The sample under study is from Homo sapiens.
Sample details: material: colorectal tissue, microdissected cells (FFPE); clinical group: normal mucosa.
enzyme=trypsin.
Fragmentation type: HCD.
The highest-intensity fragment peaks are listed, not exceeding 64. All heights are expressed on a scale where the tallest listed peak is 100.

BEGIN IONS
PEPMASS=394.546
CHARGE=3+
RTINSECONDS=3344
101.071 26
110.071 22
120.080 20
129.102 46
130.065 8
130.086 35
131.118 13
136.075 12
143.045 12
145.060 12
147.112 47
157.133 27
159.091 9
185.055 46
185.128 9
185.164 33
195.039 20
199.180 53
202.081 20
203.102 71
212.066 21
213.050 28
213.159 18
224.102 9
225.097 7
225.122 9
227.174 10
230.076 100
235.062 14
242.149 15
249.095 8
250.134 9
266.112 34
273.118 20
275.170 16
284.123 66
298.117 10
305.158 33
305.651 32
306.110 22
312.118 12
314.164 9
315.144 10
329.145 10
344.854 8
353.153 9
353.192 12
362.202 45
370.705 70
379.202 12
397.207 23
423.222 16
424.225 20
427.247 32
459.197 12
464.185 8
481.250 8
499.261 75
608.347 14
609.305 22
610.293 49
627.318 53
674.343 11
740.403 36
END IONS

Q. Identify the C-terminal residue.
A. Lysine, K.

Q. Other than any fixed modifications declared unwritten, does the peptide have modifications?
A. Negative.

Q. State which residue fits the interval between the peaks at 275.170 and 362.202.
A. Gap 87.032: serine (S), residue mass 87.032.

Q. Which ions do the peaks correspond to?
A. 101.071 imm(Q); 110.071 imm(H); 129.102 y1-H2O; 130.086 y1-NH3; 145.060 int SG; 147.112 y1; 185.164 int VL-CO; 199.180 int LI-CO; 202.081 a2; 212.066 b2-H2O; 213.050 b2-NH3; 213.159 int VL; 225.097 int HS; 227.174 int LI; 230.076 b2; 242.149 int IQ; 250.134 y5++; 275.170 y3; 305.158 y6-H2O++; 305.651 y6-NH3++; 312.118 b3-NH3; 314.164 y6++; 329.145 b3; 353.153 int QHS; 362.202 y4; 370.705 y7++; 427.247 y8++; 481.250 y5-H2O; 499.261 y5; 609.305 y6-H2O; 610.293 y6-NH3; 627.318 y6; 740.403 y7

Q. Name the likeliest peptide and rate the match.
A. DNVLIQHSGAK
Estimated confidence: 0.99

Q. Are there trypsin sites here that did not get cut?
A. No.